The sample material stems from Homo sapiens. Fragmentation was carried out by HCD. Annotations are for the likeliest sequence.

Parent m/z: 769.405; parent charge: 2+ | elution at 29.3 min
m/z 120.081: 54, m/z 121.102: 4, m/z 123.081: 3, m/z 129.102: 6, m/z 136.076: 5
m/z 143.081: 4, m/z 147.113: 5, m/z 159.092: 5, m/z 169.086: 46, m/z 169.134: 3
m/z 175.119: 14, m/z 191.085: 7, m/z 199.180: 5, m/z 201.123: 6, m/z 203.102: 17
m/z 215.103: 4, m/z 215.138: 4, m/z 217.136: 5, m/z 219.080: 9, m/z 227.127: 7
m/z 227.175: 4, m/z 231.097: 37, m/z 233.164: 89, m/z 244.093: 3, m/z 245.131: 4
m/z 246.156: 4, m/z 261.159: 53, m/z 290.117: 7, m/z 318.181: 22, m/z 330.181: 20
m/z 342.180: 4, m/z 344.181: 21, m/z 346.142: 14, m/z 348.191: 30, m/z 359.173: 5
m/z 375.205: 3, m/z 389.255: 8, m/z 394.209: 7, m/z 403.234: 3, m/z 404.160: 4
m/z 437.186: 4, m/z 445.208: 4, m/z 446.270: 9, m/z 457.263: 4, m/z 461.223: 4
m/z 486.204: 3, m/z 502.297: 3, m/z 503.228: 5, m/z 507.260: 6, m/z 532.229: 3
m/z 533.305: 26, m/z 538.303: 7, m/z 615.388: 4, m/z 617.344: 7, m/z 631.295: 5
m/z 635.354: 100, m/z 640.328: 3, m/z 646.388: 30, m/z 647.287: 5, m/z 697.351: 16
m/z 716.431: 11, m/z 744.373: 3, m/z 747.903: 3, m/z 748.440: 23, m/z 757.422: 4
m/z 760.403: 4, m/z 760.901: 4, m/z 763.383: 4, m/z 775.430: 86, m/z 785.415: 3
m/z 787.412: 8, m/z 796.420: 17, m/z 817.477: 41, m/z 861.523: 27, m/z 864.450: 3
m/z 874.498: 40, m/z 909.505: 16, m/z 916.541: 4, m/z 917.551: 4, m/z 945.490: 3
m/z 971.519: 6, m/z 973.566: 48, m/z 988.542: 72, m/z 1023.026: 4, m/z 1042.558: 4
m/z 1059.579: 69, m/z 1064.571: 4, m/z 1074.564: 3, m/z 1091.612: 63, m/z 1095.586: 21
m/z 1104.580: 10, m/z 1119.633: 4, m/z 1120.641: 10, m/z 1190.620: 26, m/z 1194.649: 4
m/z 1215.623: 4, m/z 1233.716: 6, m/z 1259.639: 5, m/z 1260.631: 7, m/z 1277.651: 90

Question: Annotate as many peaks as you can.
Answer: {"y1 +R": 175.12, "y2 +A": 246.16, "y4 +SL": 446.27, "y5 +S": 533.31, "y6 +L": 646.39, "y7 +E": 775.43, "y8 +V": 874.50, "y9 +N": 988.54, "y10 +A": 1059.58, "y11 +M": 1190.62, "y12 +S": 1277.65, "b2 +FL": 261.16, "b3 +S": 348.19, "b7": 763.38, "y7-H2O": 757.42, "y9-NH3": 971.52, "y10-NH3": 1042.56, "y12-H2O": 1259.64, "y12-NH3": 1260.63, "b3-H2O": 330.18, "b4-H2O": 461.22, "b6-NH3": 647.29, "a2": 233.16, "prec-H2O++": 760.40, "int(SM-CO)": 191.09, "int(LS)": 201.12, "int(SM)": 219.08, "int(SMA)": 290.12, "int(SMAN)": 404.16, "immonium F": 120.08, "prec-H2O++ iso1": 760.90}

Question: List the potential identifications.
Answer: FLSMANVELSSLAR [99%]

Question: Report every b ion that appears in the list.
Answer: b2, b3 and b7.

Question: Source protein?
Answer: Acidic leucine-rich nuclear phosphoprotein 32 family member E (ANP32E, Q9BTT0), residues 46 to 59.

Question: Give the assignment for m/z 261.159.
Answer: m/z 261.159 represents b2, namely the first 2 residues (FL), charge 1+.

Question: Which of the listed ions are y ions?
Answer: y1, y2, y4, y5, y6, y7, y8, y9, y10, y11 and y12.